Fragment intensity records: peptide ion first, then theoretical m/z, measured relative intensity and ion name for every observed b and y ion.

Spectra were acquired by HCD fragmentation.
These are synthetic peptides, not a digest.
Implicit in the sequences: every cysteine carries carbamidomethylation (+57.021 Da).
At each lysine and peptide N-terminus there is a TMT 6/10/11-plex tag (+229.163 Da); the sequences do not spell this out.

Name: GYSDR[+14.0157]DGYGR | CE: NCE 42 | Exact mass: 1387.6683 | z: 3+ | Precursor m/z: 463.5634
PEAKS
Masse 175.119, Int. 63 [y1]; Masse 232.140, Int. 24 [y2]; Masse 287.192, Int. 26 [b1]; Masse 369.188, Int. 35 [y6²⁺]; Masse 395.204, Int. 14 [y3]; Masse 450.255, Int. 38 [b2]; Masse 452.225, Int. 100 [y4]; Masse 469.232, Int. 11 [b6²⁺]
Masse 470.218, Int. 11 [y8²⁺]; Masse 497.743, Int. 14 [b7²⁺]; Masse 537.287, Int. 20 [b3]; Masse 551.749, Int. 7 [y9²⁺]; Masse 567.252, Int. 39 [y5]; Masse 652.314, Int. 36 [b4]
END

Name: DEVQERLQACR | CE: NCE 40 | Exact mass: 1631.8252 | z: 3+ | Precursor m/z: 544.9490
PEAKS
Masse 175.119, Int. 70 [y1]; Masse 324.168, Int. 1 [y5²⁺]; Masse 335.150, Int. 15 [y2]; Masse 345.197, Int. 40 [b1]; Masse 402.219, Int. 33 [y6²⁺]; Masse 406.187, Int. 37 [y3]; Masse 466.740, Int. 6 [y7²⁺]; Masse 474.240, Int. 100 [b2]
Masse 493.759, Int. 31 [b6²⁺]; Masse 530.769, Int. 6 [y8²⁺]; Masse 534.245, Int. 41 [y4]; Masse 550.301, Int. 10 [b7²⁺]; Masse 573.308, Int. 55 [b3]; Masse 580.304, Int. 30 [y9²⁺]; Masse 614.330, Int. 37 [b8²⁺]; Masse 644.825, Int. 47 [y10²⁺]
Masse 647.329, Int. 36 [y5]; Masse 649.849, Int. 13 [b9²⁺]; Masse 701.367, Int. 21 [b4]; Masse 729.864, Int. 12 [b10²⁺]; Masse 803.430, Int. 2 [y6]; Masse 830.409, Int. 9 [b5]
END

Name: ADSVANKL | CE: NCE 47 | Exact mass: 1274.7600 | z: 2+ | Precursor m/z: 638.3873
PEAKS
Masse 301.207, Int. 32 [b1]; Masse 416.234, Int. 100 [b2]; Masse 489.360, Int. 15 [y2]; Masse 503.266, Int. 67 [b3]; Masse 572.840, Int. 1 [b7²⁺]; Masse 602.335, Int. 32 [b4]; Masse 673.372, Int. 21 [b5]; Masse 674.440, Int. 13 [y4]
Masse 773.508, Int. 3 [y5]; Masse 787.415, Int. 12 [b6]; Masse 860.540, Int. 6 [y6]; Masse 975.567, Int. 3 [y7]
END

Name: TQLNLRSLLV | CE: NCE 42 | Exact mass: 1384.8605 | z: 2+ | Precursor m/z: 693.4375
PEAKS
Masse 118.086, Int. 4 [y1]; Masse 231.170, Int. 34 [y2]; Masse 294.197, Int. 1 [y5²⁺]; Masse 331.218, Int. 50 [b1]; Masse 344.254, Int. 1 [y3]; Masse 431.286, Int. 13 [y4]; Masse 459.276, Int. 80 [b2]; Masse 464.303, Int. 13 [y8²⁺]
Masse 478.298, Int. 57 [b6²⁺]; Masse 521.814, Int. 29 [b7²⁺]; Masse 572.361, Int. 55 [b3]; Masse 578.356, Int. 24 [b8²⁺]; Masse 634.898, Int. 21 [b9²⁺]; Masse 686.403, Int. 100 [b4]; Masse 700.472, Int. 11 [y6]; Masse 799.488, Int. 31 [b5]
Masse 814.515, Int. 13 [y7]; Masse 927.599, Int. 16 [y8]; Masse 955.589, Int. 2 [b6]; Masse 1042.621, Int. 2 [b7]; Masse 1055.657, Int. 19 [y9]; Masse 1155.705, Int. 2 [b8]
END

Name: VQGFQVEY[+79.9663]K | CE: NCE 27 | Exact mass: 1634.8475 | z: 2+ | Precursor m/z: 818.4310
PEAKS
Masse 329.239, Int. 100 [b1]; Masse 376.276, Int. 31 [y1]; Masse 457.297, Int. 59 [b2]; Masse 514.319, Int. 24 [b3]; Masse 619.305, Int. 34 [y2]; Masse 654.315, Int. 4 [y8²⁺]; Masse 661.387, Int. 28 [b4]; Masse 748.348, Int. 21 [y3]
Masse 789.446, Int. 32 [b5]; Masse 847.416, Int. 28 [y4]; Masse 888.514, Int. 22 [b6]; Masse 1017.557, Int. 16 [b7]; Masse 1122.543, Int. 7 [y6]; Masse 1179.565, Int. 21 [y7]; Masse 1260.586, Int. 5 [b8]; Masse 1307.623, Int. 5 [y8]
END

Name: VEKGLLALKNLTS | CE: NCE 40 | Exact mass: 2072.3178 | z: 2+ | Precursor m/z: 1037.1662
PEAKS
Masse 329.239, Int. 48 [b1]; Masse 458.281, Int. 44 [b2]; Masse 549.868, Int. 15 [b6²⁺]; Masse 585.387, Int. 37 [b7²⁺]; Masse 641.929, Int. 7 [b8²⁺]; Masse 791.482, Int. 38 [y5]; Masse 808.529, Int. 16 [y11²⁺]; Masse 815.539, Int. 40 [b3]
Masse 820.558, Int. 55 [b9²⁺]; Masse 872.561, Int. 38 [b4]; Masse 877.579, Int. 100 [b10²⁺]; Masse 904.567, Int. 22 [y6]; Masse 934.121, Int. 20 [b11²⁺]; Masse 975.604, Int. 24 [y7]; Masse 984.645, Int. 16 [b12²⁺]; Masse 985.645, Int. 56 [b5]
Masse 1088.688, Int. 12 [y8]; Masse 1098.729, Int. 63 [b6]; Masse 1169.766, Int. 63 [b7]; Masse 1258.793, Int. 14 [y10]; Masse 1282.850, Int. 24 [b8]
END